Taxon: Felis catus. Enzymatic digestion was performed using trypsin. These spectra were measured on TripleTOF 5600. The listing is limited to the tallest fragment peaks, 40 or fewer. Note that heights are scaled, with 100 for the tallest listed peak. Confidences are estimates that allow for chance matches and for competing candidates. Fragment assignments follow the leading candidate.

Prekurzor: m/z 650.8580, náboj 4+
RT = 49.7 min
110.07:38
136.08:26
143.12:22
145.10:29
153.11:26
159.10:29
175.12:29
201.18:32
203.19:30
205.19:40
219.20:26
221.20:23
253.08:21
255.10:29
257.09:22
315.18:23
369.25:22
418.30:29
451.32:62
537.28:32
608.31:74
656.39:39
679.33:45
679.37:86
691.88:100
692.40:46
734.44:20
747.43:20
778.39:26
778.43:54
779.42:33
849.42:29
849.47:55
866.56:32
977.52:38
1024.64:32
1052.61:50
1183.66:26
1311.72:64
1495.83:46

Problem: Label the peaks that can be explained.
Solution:
175.12: y1+
537.28: y4+
608.31: y5+
778.43: y7+
849.47: y8+
977.52: y9+
369.25: b1++
866.56: b2+
1183.66: b4+
1311.72: b5+
691.88: b6++
1495.83: b7+
1024.64: a3+
136.08: imm. Y

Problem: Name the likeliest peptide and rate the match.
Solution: [+304.2054]-K[+304.2054]EWMQALQQAVAAQYAR
How sure: very strong

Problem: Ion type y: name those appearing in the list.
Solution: y1, y4, y5, y7, y8 and y9.